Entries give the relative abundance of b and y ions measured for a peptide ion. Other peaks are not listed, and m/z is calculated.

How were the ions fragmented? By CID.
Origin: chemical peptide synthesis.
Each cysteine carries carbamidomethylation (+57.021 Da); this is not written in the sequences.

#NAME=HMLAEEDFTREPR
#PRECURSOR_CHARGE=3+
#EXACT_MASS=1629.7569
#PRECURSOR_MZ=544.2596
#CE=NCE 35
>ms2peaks
'747.356','999' y12++
'681.836','953' y11++
'272.172','723' y2
'403.219','346' y6++
'269.107','281' b2
'625.294','192' y10++
'826.340','145' b7
'460.733','140' y7++
'525.254','131' y8++
'615.782','74' b10++
'175.119','59' y1
'711.313','52' b6
'382.191','49' b3
'582.270','49' b5
'453.228','35' b4
'589.775','28' y9++
'537.732','21' b9++
'805.432','16' y6
'401.214','14' y3
'356.160','12' b6++
'227.118','11' b4++
'728.830','10' b12++
'201.111','9' y3++
'920.458','8' y7
'973.408','6' b8
'1074.456','4' b9
'658.363','4' y5
'557.315','3' y4
'329.685','2' y5++
'1230.557','1' b10
'1249.581','1' y10
'1178.544','1' y9
'191.599','1' b3++
'279.161','1' y4++
'1049.501','1' y8
//

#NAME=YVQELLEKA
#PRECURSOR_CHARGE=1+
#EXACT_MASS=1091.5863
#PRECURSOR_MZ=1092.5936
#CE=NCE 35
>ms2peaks
'875.451','999' b7
'746.408','679' b6
'633.324','605' b5
'830.462','275' y7
'520.240','263' b4
'573.361','211' y5
'702.403','154' y6
'460.277','150' y4
'1003.546','147' b8
'391.198','114' b3
'929.530','19' y8
'347.193','16' y3
//

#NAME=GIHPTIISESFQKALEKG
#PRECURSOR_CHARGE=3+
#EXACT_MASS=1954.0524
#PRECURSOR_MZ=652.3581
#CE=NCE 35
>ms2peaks
'824.451','999' y15++
'876.470','108' b16++
'308.172','78' b3
'892.981','65' y16++
'504.280','56' y9++
'755.407','39' b14++
'811.949','35' b15++
'619.356','32' b6
'732.440','29' b7
'948.515','29' b9
'517.298','28' y5
'645.393','27' y6
'775.925','24' y14++
'773.452','23' y7
'612.317','22' y11++
'949.523','21' y17++
'920.520','20' y8
'725.401','20' y13++
'568.801','17' y10++
'1310.674','16' b12
'819.472','15' b8
'1035.547','14' b10
'518.277','13' b10++
'1223.627','13' y11
'446.261','12' y4
'1007.552','12' y9
'460.764','11' y8++
'333.177','9' y3
'204.134','9' y2
'668.859','8' y12++
'506.272','7' b5
'405.224','6' b4
'387.229','6' y7++
'410.240','6' b8++
'1136.595','5' y10
'1182.615','5' b11
'310.182','5' b6++
'323.200','3' y6++
'259.153','3' y5++
'366.724','2' b7++
'1336.711','2' y12
'940.517','2' b17++
'1550.842','1' y14
'203.116','1' b4++
'1438.769','1' b13
//

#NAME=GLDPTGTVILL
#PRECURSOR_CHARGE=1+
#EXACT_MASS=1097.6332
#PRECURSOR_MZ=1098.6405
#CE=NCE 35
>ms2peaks
'967.546','999' b10
'854.462','689' b9
'741.378','316' b8
'813.508','116' y8
'642.309','43' b7
'928.535','38' y9
'541.262','17' b6
'484.240','13' b5
'615.408','6' y6
'558.386','4' y5
'383.193','2' b4
'716.455','2' y7
'457.338','1' y4
'1041.619','1' y10
'358.270','1' y3
//

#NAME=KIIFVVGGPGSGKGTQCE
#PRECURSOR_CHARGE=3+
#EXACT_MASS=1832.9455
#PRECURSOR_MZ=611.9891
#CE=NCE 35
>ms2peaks
'763.938','999' b16++
'843.953','660' b17++
'510.724','530' y10++
'700.476','329' b6
'601.407','318' b5
'814.519','288' b8
'308.091','234' y2
'779.335','206' y7
'567.746','184' y12++
'594.219','163' y5
'502.339','131' b4
'539.235','126' y11++
'740.348','105' y15++
'699.909','95' b15++
'528.316','89' b11++
'853.433','87' y17++
'620.874','76' b13++
'757.497','65' b7
'796.891','61' y16++
'866.367','59' y8
'666.814','59' y14++
'436.150','45' y3
'355.270','44' b3
'722.314','41' y6
'649.385','39' b14++
'556.827','39' b12++
'923.389','38' y9
'537.197','31' y4
'1020.441','27' y10
'379.252','24' b7++
'433.687','23' y8++
'617.280','23' y13++
'407.763','22' b8++
'456.289','20' b9++
'968.593','20' b10
'390.171','17' y7++
'350.741','14' b6++
'1055.625','12' b11
'242.186','12' b2
'1077.463','8' y11
'1134.484','7' y12
'462.198','6' y9++
'1112.646','6' b12
'301.207','3' b5++
'911.571','2' b9
'1332.621','1' y14
'1240.741','1' b13
'1233.553','1' y13
'1297.763','1' b14
//

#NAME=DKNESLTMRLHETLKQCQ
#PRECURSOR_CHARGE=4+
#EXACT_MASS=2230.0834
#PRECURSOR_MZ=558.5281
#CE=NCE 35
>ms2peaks
'695.679','999' b17+++
'244.111','880' b4++
'244.129','880' b2
'772.887','745' y12++
'777.392','516' y6
'676.345','475' y5
'522.251','444' y8++
'642.335','335' b16+++
'582.299','333' y14+++
'778.380','332' b13++
'727.856','329' b12++
'722.363','316' y11++
'538.264','271' b9++
'519.256','261' b13+++
'515.594','260' y12+++
'625.313','254' y15+++
'563.261','244' y4
'442.559','229' b11+++
'829.429','170' y13++
'487.215','169' b4
'872.945','167' y14++
'687.331','123' b6
'435.166','115' y3
'834.922','114' b14++
'906.435','108' y7
'594.806','107' b10++
'574.247','107' b5
'656.843','102' y10++
'307.107','87' y2
'599.649','75' b15+++
'358.172','69' b3
'578.793','65' y9++
'389.200','60' y6++
'481.911','54' y11+++
'394.693','41' b7++
'485.573','39' b12+++
'438.231','36' y10+++
'338.676','36' y5++
'359.178','34' b9+++
'898.970','30' b15++
'788.378','29' b7
'344.169','26' b6++
'287.627','23' b5++
'386.197','20' y9+++
'937.467','19' y15++
'460.213','15' b8++
'282.134','12' y4++
'919.419','9' b8
'1188.604','6' b10
'1043.494','6' y8
'1075.520','6' b9
'553.289','4' y13+++
'994.488','2' y16++
'1058.536','2' y17++
'1156.578','1' y9
'1312.679','1' y10
'1555.753','1' b13
'556.951','1' b14+++
//

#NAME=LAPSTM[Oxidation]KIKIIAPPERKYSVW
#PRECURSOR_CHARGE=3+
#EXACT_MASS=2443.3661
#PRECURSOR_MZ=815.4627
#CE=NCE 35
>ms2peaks
'793.956','999' y13++
'550.331','912' b10++
'1130.630','845' y19++
'1161.605','690' y9
'581.306','662' y9++
'1099.654','321' b10
'642.391','217' b12++
'616.825','216' y10++
'617.296','216' b6
'1283.776','149' b12
'1082.103','144' y18++
'1064.552','142' y8
'1232.642','132' y10
'739.444','122' b14++
'1120.645','103' b20++
'606.873','91' b11++
'690.918','90' b13++
'532.780','78' y8++
'1038.587','76' y17++
'729.909','73' y12++
'803.965','71' b15++
'914.546','63' y15++
'745.391','62' b7
'493.789','59' b9++
'850.498','59' y14++
'946.064','58' b17++
'1027.595','57' b18++
'673.367','56' y11++
'682.356','55' y5
'1212.738','48' b11
'838.457','39' y6
'986.570','39' b9
'858.475','35' b8
'1345.726','33' y11
'484.253','29' y7++
'554.261','15' y4
'1458.810','14' y12
'419.732','14' y6++
'470.261','13' b5
'304.166','11' y2
'369.213','8' b4
'1166.148','7' y20++
'967.500','6' y7
'391.198','5' y3
'282.181','4' b3
'1699.989','3' y14
//

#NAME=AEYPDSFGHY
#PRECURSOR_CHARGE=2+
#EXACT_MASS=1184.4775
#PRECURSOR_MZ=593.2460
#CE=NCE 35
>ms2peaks
'822.342','999' y7
'493.206','963' y8++
'985.405','347' y8
'364.150','254' b3
'201.087','146' b2
'319.140','78' y2
'411.674','50' y7++
'376.162','31' y3
'610.262','31' y5
'725.289','28' y6
'576.230','24' b5
'810.330','24' b7
'523.230','24' y4
'502.709','20' b9++
'663.262','17' b6
'461.203','15' b4
'557.727','11' y9++
'1004.411','10' b9
'182.081','4' y1
'867.352','1' b8
'1114.448','1' y9
//

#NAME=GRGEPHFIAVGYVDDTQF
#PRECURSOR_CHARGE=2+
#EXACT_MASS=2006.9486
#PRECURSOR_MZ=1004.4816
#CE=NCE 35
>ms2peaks
'1064.564','999' b10
'921.942','887' b17++
'894.458','787' b8
'965.495','528' b9
'781.374','324' b7
'807.389','313' b15++
'944.400','298' y8
'1114.505','254' y10
'1383.717','235' b13
'1284.648','232' b12
'1608.769','221' y14
'400.194','210' b4
'857.913','205' b16++
'749.875','204' b14++
'634.306','166' b6
'975.971','155' y17++
'1613.771','149' b15
'1043.468','146' y9
'1498.744','135' b14
'724.315','124' y6
'1227.589','119' y11
'1121.585','91' b11
'642.828','85' b12++
'483.251','75' b9++
'887.378','75' y7
'692.362','70' b13++
'561.296','68' b11++
'532.785','58' b10++
'869.410','54' y15++
'625.246','54' y5
'1714.818','51' b16
'395.193','42' y3
'1374.658','41' y12
'804.888','28' y14++
'510.219','24' y4
'497.247','21' b5
'1794.833','21' y16
'294.145','13' y2
'1511.717','9' y13
'756.362','8' y13++
'1737.812','4' y15
//